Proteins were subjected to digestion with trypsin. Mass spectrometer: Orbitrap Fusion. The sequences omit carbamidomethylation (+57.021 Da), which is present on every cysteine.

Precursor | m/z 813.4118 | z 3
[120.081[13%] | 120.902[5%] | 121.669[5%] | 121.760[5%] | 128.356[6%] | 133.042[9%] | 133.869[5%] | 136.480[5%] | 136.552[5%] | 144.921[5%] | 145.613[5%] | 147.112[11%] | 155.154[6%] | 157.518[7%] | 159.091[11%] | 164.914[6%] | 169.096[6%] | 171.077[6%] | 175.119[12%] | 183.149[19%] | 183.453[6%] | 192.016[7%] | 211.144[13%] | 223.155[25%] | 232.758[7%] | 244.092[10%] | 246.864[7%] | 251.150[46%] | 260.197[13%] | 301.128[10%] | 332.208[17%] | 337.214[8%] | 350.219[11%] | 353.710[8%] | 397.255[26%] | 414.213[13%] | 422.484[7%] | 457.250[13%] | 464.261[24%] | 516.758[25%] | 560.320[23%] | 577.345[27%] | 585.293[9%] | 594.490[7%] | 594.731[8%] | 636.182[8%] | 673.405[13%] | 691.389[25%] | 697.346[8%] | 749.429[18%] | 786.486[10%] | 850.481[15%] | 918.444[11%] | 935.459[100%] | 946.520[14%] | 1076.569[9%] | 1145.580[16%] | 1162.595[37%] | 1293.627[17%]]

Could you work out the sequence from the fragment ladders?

The precursor ion at m/z 813.4118 carries charge 3+, so its neutral mass is 2437.214 Da.

With water plus a proton (19.018) as the starting point, the y ladder from the C-terminus reads:
y1 147.112: +128.094 = K
y2 260.197: +113.085 = L/I
y3 397.255: +137.058 = H
y4 560.320: +163.065 = Y
y5 673.405: +113.085 = L/I
y6 786.486: +113.081 = L/I
y7 946.520: +160.034 = C(+57.02)
y9 1162.595: +216.075 = a gap that fits D + T, or E + S (order open)
y10 1293.627: +131.032 = M
From the final y ion to the whole peptide (MH+): 1144.59 = a gap that this step does not resolve

b ladder (N-terminus first), start = proton (1.007):
b2 251.150: +250.143 = a gap that fits H + L/I (order open)
b3 350.219: +99.069 = V
b4 464.261: +114.042 = N
b5 577.345: +113.084 = L/I
b6 691.389: +114.044 = N
b8 935.459: +244.070 = a gap that fits D + E, or M(+15.99) + P (order open)
b10 1145.580: +210.121 = a gap that fits L/I + P (order open)

Putting the steps together: <gap 250.143>VNLN<gap 244.070><gap 210.121>M<gap 216.075>CLLYHLK. This is not a full sequence. L = Leu or Ile.

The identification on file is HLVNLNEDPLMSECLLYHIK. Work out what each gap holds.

250.143 Da is HL, whose residues add up to 250.143.
244.070 Da is ED, whose residues add up to 244.070.
210.121 Da is PL, whose residues add up to 210.137.
216.075 Da is SE, whose residues add up to 216.075.
The peptide's calculated mass is 2437.213 Da.

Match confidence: 0.99
Ions assigned:
133.042 → imm(C(cam))
147.112 → y_1+
183.149 → int(PL-CO)
211.144 → int(PL)
223.155 → a_2+
244.092 → int(NE)
251.150 → b_2+
260.197 → y_2+
301.128 → int(YH)
332.208 → b_3-H2O+
350.219 → b_3+
397.255 → y_3+
414.213 → int(LYH)
464.261 → b_4+
516.758 → b_9++
560.320 → y_4+
577.345 → b_5+
673.405 → y_5+
691.389 → b_6+
786.486 → y_6+
935.459 → b_8+
946.520 → y_7+
1145.580 → b_10+
1162.595 → y_9+
1293.627 → y_10+